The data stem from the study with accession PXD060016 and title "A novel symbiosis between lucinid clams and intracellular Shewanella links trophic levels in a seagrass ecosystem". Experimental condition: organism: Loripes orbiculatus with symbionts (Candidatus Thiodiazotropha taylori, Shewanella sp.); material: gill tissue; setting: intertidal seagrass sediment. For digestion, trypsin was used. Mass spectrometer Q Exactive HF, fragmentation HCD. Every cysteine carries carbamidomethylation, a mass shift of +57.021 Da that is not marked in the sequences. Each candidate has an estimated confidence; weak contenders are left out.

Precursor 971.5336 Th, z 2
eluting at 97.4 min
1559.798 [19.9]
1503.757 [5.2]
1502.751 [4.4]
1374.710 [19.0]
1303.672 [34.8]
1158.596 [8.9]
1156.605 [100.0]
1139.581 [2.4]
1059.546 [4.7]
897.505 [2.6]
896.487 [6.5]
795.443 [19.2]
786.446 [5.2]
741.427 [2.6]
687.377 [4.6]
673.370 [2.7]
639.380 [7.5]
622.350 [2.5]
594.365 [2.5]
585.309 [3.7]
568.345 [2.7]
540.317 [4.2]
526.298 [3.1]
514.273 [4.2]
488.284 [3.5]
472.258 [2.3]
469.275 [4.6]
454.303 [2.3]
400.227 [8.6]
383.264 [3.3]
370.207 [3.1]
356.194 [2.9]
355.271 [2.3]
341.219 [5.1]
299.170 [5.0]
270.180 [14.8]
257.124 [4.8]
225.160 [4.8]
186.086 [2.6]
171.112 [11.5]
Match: VAVIGQAFPYTPIANPQR [99%]
Elemental formula: C90H140N24O24 | Theoretical neutral mass: 1941.0472 Da | Explained intensity: 83% | Backbone bonds with an ion: 12 of 17 | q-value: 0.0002 | Neutral mass: 1941.053 Da | Order taken from the database: V1-A2, G5-Q6, P12-I13, P16-R18
What each peak is: 1156.605 is y10; 1303.672 is y11; 1559.798 is y14; 795.443 is y7; 1374.710 is y12; 270.180 is b3; 171.112 is b2; 400.227 is y3; 639.380 is b7; 896.487 is y8; 786.446 is b8; 341.219 is internal-AVIG; 299.170 is internal-IGQ; 257.124 is internal-GQA; 1059.546 is y9; 514.273 is y4; 585.309 is y5; 383.264 is b4; 370.207 is internal-IGQA; 568.345 is b6; 186.086 is internal-GQ; 622.350 is b7-NH3; 1139.581 is y10-NH3; 355.271 is a4